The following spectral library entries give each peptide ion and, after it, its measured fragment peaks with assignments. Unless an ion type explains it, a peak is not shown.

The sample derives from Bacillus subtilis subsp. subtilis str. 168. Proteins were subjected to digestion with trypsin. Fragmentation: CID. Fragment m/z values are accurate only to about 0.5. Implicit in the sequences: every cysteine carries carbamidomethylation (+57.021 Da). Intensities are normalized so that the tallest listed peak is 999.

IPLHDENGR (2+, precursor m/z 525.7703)
183.13 23 a2
211.06 46 b2
306.13 26 b3-18
324.23 19 b3
346.23 31 y3
364.28 242 y6^2
420.88 155 y7^2
433.29 21 a4
460.43 82 y8-18^2
461.28 41 b4
469.35 999 y8^2
475.23 82 y4
476.42 18 y4 M+1
517.01 167 parent-18^2
576.35 42 b5
590.29 168 y5
591.36 37 y5 M+1
705.45 17 b6
727.34 207 y6
728.33 68 y6 M+1
840.42 114 y7
841.43 44 y7 M+1
937.53 32 y8
Certainty: secure

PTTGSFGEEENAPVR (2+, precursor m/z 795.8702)
371.23 404 y3
442.33 188 y4
556.36 256 y5
573.36 123 b6-18
591.26 93 b6
685.40 268 y6
686.55 110 y6 M+1
688.13 482 y13-18^2
697.02 305 y13^2
747.44 140 y14^2
777.67 680 b8
787.07 410 parent-18^2
814.50 410 y7
815.54 113 y7 M+1
906.51 74 b9
943.56 246 y8
944.56 78 y8 M+1
1000.56 999 y9
1001.61 559 y9 M+1
1035.53 85 b10
1147.67 457 y10
1148.71 292 y10 M+1
1220.77 120 b12
1234.83 167 y11
1235.72 84 y11 M+1
1291.73 304 y12
1292.76 142 y12 M+1
1392.81 247 y13
1393.80 164 y13 M+1
Certainty: secure

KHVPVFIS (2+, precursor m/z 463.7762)
219.12 39 y2
347.35 44 b3-18
365.22 224 b3
411.34 999 b7^2
543.44 40 b5-18
561.43 72 b5
562.39 297 y5
563.39 47 y5 M+1
661.49 36 y6
708.49 187 b6
709.55 30 b6 M+1
821.58 62 b7
Certainty: secure

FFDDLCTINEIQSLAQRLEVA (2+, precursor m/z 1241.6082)
715.64 290 y6
786.51 748 y7
787.57 280 y7 M+1
798.53 315 b6
899.53 307 b7
986.78 405 y9
1114.84 521 y10
1227.77 568 y11
1471.03 999 y13
1472.05 408 y13 M+1
1496.95 526 b12
1498.01 284 b12 M+1
1685.03 371 y15
Certainty: secure